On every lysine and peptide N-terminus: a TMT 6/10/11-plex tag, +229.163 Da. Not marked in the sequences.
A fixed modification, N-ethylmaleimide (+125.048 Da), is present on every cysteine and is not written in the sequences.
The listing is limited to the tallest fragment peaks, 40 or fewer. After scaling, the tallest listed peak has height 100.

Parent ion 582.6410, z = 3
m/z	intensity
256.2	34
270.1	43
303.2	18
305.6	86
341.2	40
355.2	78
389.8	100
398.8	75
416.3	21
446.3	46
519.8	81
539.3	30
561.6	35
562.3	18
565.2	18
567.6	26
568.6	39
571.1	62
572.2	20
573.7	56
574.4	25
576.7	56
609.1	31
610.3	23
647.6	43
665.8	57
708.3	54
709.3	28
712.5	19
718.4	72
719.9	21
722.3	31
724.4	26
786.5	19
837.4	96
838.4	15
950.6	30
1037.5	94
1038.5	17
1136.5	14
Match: DGHAVSIEEYLQR (prob. 99%)
Modified residues: only the fixed ones | Elemental formula: C73[13C]4H121N20[15N]O25 | Monoisotopic mass: 1744.8947 Da | Precursor mass error: +3.7 ppm | Bonds covered: 9 of 12 | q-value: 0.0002 | From protein: Zinc finger E-box-binding homeobox 2 (Zeb2, Q9R0G7) | Order taken from the database: D1-H3, E9-Y10
Marked peaks:
256.2	34	unassigned
270.1	43	b3++
303.2	18	y2+
305.6	86	b4++
341.2	40	unassigned
355.2	78	unassigned
389.8	100	unassigned
398.8	75	b6++
416.3	21	y3+
446.3	46	b7-H2O++
519.8	81	b8++ or y8++
539.3	30	b3+
561.6	35	unassigned
562.3	18	unassigned
565.2	18	unassigned
567.6	26	unassigned
568.6	39	y9++
571.1	62	unassigned
572.2	20	unassigned
573.7	56	unassigned
574.4	25	unassigned
576.7	56	parent-H2O+++
609.1	31	unassigned
610.3	23	unassigned
647.6	43	unassigned
665.8	57	b10++
708.3	54	y5+
709.3	28	unassigned
712.5	19	unassigned
718.4	72	unassigned
719.9	21	unassigned
722.3	31	b11++
724.4	26	unassigned
786.5	19	b12++
837.4	96	y6+
838.4	15	y6+ M+1
950.6	30	y7+
1037.5	94	y8+
1038.5	17	unassigned
1136.5	14	y9+

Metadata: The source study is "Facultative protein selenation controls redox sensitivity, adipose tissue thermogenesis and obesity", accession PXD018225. Material from Mus musculus was analysed. The enzyme used for digestion was trypsin. Fragment spectra were generated by CID and measured on LTQ Orbitrap Velos. The fragment scans are low resolution (about ±0.5 m/z).